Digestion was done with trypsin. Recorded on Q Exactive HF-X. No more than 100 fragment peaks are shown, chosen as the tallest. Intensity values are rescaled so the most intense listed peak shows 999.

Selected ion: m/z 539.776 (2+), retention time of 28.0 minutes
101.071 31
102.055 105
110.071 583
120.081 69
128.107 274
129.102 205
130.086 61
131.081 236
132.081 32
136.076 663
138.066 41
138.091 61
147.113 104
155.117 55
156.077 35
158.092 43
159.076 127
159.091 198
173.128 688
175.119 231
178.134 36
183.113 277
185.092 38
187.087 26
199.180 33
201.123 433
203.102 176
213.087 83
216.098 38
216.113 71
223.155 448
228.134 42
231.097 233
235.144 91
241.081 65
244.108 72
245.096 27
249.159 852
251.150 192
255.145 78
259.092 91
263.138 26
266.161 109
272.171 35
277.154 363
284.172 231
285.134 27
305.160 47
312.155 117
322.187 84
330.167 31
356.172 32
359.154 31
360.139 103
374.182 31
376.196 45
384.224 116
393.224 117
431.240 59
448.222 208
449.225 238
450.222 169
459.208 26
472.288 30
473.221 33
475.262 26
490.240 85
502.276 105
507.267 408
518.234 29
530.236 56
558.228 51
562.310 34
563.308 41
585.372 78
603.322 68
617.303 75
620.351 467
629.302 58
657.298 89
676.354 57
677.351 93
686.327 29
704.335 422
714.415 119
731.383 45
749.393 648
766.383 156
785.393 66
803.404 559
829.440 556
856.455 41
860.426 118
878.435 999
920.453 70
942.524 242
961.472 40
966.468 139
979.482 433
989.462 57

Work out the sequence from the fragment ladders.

The precursor's neutral mass is 1077.537 Da, given m/z 539.776 and charge 2+.

Take water plus a proton (19.018) as the start and read the y series from the C-terminus:
y1 175.119: +156.101 = R
y2 322.187: +147.068 = F
y3 393.224: +71.037 = A
y4 507.267: +114.043 = N
y5 620.351: +113.084 = L/I
y6 749.393: +129.042 = E
y7 878.435: +129.042 = E
y8 979.482: +101.047 = T
The last y ion falls 99.06 short of MH+, which corresponds to V

Series: b; read from: N-terminus; start: a proton (1.007):
b2 201.123: +200.116 = a mass that would fit L/I + S, or T + V
b3 330.167: +129.044 = E
b4 459.208: +129.041 = E

Answer: the peptide is VTEEINAFR, with calculated mass 1077.545 Da. These steps cannot tell L from I.

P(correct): 90%
Fragment annotation: 175.119 is y1+, 322.187 is y2+, 393.224 is y3+, 507.267 is y4+, 620.351 is y5+, 749.393 is y6+, 878.435 is y7+, 979.482 is y8+, 490.240 is y8++, 201.123 is b2+, 330.167 is b3+, 459.208 is b4+, 158.092 is y1-NH3+, 305.160 is y2-NH3+, 376.196 is y3-NH3+, 603.322 is y5-NH3+, 731.383 is y6-H2O+, 860.426 is y7-H2O+, 961.472 is y8-H2O+, 183.113 is b2-H2O+, 312.155 is b3-H2O+, 173.128 is a2+, 360.139 is TEE internal, 473.221 is TEEI internal, 102.055 is immonium E, 120.081 is immonium F
Another precursor seems to contribute: HIDELSLPR (2+), giving 251.150 is b2+, 272.171 is y2+, 472.288 is y4+, 585.372 is y5+, 714.415 is y6+, 829.440 is y7+, 942.524 is y8+